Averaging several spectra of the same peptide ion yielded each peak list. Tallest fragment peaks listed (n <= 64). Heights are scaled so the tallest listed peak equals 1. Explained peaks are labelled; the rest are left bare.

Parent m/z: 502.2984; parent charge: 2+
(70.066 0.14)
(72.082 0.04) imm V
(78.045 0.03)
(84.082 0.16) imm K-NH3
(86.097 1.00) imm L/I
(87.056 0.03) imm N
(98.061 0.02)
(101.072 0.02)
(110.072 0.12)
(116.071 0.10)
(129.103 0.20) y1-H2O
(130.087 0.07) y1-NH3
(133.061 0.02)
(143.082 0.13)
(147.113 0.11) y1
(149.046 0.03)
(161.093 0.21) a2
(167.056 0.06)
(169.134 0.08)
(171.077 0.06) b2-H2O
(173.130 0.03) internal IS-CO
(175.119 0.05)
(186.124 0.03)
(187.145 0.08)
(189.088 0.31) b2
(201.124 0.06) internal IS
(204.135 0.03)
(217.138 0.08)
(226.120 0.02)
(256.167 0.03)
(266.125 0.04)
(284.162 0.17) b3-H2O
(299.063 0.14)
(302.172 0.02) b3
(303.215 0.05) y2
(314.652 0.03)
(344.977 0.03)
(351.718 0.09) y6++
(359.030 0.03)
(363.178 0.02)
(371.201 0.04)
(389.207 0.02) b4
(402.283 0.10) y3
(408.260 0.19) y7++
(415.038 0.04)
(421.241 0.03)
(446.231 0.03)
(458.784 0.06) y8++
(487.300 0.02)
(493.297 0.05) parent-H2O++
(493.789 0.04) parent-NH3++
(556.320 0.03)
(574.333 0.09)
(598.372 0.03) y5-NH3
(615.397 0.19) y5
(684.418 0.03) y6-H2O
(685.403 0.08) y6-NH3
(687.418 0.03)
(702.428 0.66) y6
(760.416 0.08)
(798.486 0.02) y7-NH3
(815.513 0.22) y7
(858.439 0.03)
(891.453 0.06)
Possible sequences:
  STISNVVRK	almost certain, 99%
Formula: C42H78N14O14; Bond coverage: 7 of 8; Protein match: ATP synthase subunit alpha (atpA, P0ABB0); Stretches of unproven order: N5-V6

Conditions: Sample from Escherichia coli. The spectra were recorded with HCD fragmentation.